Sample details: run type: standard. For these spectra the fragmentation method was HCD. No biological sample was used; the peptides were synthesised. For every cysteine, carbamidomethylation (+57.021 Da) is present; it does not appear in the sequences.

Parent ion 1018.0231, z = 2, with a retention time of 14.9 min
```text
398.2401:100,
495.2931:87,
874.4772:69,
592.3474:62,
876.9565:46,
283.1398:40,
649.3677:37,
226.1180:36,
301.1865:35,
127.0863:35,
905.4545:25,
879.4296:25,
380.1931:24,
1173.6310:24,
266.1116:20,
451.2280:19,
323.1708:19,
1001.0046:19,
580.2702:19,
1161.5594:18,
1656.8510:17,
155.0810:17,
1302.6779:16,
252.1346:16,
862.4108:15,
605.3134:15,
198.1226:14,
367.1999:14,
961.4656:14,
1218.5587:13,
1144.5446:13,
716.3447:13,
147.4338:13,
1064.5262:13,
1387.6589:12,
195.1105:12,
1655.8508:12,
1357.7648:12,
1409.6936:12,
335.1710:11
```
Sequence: PQGPPQQEGNKPQGPPPPGK (near certain)
Modified residues: none
Molecular formula: C89H139N27O28
Calculated mass: 2034.0283 Da
Precursor mass error: +1.7 ppm
Precursor neutral mass: 2034.032 Da
Stretches of unproven order: P1-Q2, P5-Q6, G9-K11, P12-Q13, P18-K20
What each peak is:
- y3, 301.1865
- y4, 398.2401
- y5, 495.2931
- y6, 592.3474
- y7, 649.3677
- y9, 874.4772
- y12, 1173.6310
- y13, 1302.6779
- y16, 1655.8508
- y17++, 876.9565
- y18++, 905.4545
- b2, 226.1180
- b3, 283.1398
- b4, 380.1931
- b6, 605.3134
- b8, 862.4108
- b11, 1161.5594
- b3-NH3, 266.1116
- b7-NH3, 716.3447
- b11-NH3, 1144.5446
- a2, 198.1226
- int GP-CO, 127.0863
- int GP, 155.0810
- int GPP, 252.1346
- int PPQ, 323.1708
- int PPQQ, 451.2280
- int PPQQE, 580.2702
- y16 isotope, 1656.8510